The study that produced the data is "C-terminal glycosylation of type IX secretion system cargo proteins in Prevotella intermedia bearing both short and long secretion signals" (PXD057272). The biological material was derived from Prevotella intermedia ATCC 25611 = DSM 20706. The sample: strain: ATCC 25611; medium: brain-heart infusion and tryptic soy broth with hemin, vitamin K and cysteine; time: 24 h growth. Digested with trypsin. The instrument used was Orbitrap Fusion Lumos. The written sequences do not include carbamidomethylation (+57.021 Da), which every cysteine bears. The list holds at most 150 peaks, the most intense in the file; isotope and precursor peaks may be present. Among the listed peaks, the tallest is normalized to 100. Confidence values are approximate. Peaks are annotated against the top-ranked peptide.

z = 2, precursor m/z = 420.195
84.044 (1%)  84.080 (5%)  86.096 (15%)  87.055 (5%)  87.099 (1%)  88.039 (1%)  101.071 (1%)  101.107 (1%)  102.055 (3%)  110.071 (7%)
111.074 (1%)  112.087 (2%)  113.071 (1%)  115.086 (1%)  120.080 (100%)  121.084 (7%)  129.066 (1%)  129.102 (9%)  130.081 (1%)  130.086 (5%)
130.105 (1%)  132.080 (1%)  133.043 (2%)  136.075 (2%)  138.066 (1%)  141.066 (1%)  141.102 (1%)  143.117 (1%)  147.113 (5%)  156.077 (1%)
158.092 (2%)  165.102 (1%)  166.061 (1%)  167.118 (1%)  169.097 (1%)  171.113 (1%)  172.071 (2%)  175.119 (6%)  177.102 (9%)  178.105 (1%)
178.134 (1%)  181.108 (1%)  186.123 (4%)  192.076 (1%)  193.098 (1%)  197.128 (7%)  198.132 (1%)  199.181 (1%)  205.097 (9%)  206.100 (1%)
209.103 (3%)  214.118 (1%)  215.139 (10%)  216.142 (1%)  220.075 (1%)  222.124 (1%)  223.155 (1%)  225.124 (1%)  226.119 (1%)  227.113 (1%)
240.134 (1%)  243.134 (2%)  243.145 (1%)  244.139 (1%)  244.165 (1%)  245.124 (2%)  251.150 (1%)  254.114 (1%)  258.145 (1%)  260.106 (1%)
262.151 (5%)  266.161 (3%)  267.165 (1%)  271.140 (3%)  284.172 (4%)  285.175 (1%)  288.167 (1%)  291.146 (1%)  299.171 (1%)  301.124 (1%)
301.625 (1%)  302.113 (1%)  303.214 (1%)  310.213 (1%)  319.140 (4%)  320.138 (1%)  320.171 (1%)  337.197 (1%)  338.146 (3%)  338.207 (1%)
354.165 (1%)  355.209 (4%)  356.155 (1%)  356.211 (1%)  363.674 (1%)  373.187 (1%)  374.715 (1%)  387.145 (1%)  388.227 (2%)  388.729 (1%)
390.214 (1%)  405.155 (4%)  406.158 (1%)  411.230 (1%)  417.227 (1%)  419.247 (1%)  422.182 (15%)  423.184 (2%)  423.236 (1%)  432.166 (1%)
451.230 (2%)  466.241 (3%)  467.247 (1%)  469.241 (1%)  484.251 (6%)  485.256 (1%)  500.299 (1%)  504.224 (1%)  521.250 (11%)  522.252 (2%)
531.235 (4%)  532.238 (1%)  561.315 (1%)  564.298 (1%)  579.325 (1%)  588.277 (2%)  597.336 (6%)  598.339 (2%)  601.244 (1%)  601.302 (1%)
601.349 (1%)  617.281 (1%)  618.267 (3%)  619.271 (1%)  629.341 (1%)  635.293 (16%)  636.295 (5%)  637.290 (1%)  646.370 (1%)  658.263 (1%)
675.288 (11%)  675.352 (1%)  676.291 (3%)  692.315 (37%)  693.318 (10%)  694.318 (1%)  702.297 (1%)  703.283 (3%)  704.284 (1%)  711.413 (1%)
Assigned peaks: 120.080 -> immonium F, 692.315 -> y6, 635.293 -> y5, 422.182 -> y3, 521.250 -> y4, 675.288 -> y6-NH3, 693.318 -> y6 13C, 177.102 -> a2, 205.097 -> b2, 121.084 -> immonium F 13C, 175.119 -> y1, 262.151 -> y2, 636.295 -> y5 13C, 87.055 -> immonium N, 405.155 -> y3-NH3, 319.140 -> b3, 186.123 -> int. NV-CO, 618.267 -> y5-NH3, 676.291 -> y6-NH3 13C, 271.140 -> int. GNV, 338.146 -> y6-NH3++, 522.252 -> y4 13C, 423.184 -> y3 13C, 245.124 -> y2-NH3, 158.092 -> y1-NH3, 112.087 -> immonium R-NH3, 172.071 -> int. GN, 133.043 -> immonium C(cam), 214.118 -> int. NV, 694.318 -> y6 13C2, 178.105 -> a2 13C, 619.271 -> y5-NH3 13C, 260.106 -> int. VC, 206.100 -> b2 13C, 504.224 -> y4-NH3, 302.113 -> b3-NH3, 406.158 -> y3-NH3 13C, 617.281 -> y5-H2O, 291.146 -> a3, 244.139 -> y2-H2O
Possible sequences:
* FGNVCSR | 0.99
Mods: only the fixed ones
Calculated monoisotopic mass: 838.3756 Da
Bond coverage: 6 of 6
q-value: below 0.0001